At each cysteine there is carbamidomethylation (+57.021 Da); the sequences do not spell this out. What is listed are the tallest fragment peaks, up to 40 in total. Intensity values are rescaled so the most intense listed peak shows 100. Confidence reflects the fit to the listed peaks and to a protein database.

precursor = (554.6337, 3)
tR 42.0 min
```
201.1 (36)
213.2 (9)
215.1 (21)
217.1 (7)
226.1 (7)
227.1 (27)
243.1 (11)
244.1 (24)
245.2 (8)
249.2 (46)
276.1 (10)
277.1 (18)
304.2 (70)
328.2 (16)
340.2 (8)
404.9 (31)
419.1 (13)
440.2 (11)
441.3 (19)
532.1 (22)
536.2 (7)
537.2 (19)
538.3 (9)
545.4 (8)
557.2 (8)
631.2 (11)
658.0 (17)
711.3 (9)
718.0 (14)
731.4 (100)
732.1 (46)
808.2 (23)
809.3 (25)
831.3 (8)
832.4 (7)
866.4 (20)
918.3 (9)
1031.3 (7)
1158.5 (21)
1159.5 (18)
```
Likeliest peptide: TVFIRDGELVLDER - almost certain
Modified residues: none
Elemental formula: C73H120N20O24
Theoretical neutral mass: 1660.8784 Da
Mass error: +0.5 ppm
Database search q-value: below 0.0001
Observed mass: 1660.879 Da
Stretches of unproven order: T1-V2, I4-E8, E13-R14
Annotated peaks:
- 731.4: y12++
- 304.2: y2
- 201.1: b2
- 532.1: y4
- 658.0: y11++
- 419.1: y3
- 631.2: y5
- 918.3: b8
- 557.2: b10-NH3++ or b10-H2O++
- 1031.3: b9

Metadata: Taxonomy: Bacillus subtilis subsp. subtilis NCIB 3610 = ATCC 6051 = DSM 10. Cell pellets lysed in 6 M guanidine HCl with heating, methanol precipitation, reduction/alkylation (TCEP/CAA) in urea, overnight trypsin digestion, Strata-X desalting; peptides analysed by nanoLC-MS/MS on Orbitrap instruments. Sample details: strain: NCIB 3610; material: pellicle biofilm cells; time: 28 h. Protease: trypsin. Precursors were fragmented using HCD. Low-resolution MS/MS; allow 0.5 m/z on fragment masses.